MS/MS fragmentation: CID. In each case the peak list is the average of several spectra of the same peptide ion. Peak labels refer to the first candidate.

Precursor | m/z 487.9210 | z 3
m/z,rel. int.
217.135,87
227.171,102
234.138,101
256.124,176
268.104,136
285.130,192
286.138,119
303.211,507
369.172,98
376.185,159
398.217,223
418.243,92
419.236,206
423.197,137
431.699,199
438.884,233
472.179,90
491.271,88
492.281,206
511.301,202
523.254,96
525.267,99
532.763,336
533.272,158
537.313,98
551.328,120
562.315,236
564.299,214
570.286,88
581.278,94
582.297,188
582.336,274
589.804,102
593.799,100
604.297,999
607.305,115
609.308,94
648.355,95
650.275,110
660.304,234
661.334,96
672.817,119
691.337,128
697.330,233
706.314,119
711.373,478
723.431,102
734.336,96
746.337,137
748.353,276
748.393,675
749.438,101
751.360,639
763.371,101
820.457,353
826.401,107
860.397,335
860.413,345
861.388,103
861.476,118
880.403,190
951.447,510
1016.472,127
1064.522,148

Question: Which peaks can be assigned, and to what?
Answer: 303.21 = y2 +KR, 418.24 = y3 +D, 604.30 = y5 +DA, 751.36 = y6 +F, 376.19 = y6^2, 880.40 = y7 +E, 951.45 = y8 +A, 1064.52 = y9 +L, 532.76 = y9^2, 285.13 = b2 +FH, 398.22 = b3 +L, 511.30 = b4 +L, 582.34 = b5 +A, 711.37 = b6 +E, 734.34 = y6-NH3, 431.70 = y7-H2O^2, 227.17 = int(LL), 533.27 = y9^2 M+1

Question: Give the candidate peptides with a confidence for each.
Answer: FHLLAEFDADKR
Reliability: secure, 99%